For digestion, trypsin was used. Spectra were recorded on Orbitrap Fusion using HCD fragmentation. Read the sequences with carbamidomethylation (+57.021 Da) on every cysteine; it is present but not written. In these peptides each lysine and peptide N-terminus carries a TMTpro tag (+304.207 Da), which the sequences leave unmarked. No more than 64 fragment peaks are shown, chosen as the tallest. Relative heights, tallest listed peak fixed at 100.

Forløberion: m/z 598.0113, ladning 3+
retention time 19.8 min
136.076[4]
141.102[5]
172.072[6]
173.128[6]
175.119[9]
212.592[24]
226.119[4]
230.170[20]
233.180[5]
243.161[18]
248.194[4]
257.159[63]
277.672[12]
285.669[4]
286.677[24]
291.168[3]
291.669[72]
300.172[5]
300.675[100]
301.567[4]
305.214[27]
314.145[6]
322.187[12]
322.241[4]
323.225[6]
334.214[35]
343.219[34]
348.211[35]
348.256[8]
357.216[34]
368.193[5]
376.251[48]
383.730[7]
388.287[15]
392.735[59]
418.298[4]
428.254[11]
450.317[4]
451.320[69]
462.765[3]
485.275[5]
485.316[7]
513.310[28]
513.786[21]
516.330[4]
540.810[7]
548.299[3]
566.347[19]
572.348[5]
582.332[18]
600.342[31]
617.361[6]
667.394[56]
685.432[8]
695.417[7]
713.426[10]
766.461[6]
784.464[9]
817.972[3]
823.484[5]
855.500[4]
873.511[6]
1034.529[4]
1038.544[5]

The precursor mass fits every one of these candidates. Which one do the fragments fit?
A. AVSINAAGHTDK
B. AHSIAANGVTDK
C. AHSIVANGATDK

B, namely AHSIAANGVTDK. Matching b and y ions: 4 for A, 18 for B and 10 for C.

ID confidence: very high
What each peak is:
172.072 internal NG
257.159 b2++
291.669 b3-H2O++
300.675 b3++
305.214 whole tag
314.145 internal AANG
348.211 b4-H2O++
348.256 a1
357.216 b4++
376.251 b1
392.735 b5++
428.254 b6++
451.320 y1
485.275 b7++
485.316 a2
513.310 b2
513.786 b8++
566.347 y2
572.348 a3
582.332 b3-H2O
600.342 b3
667.394 y3
685.432 a4
695.417 b4-H2O
713.426 b4
766.461 y4
784.464 b5
823.484 y5
855.500 b6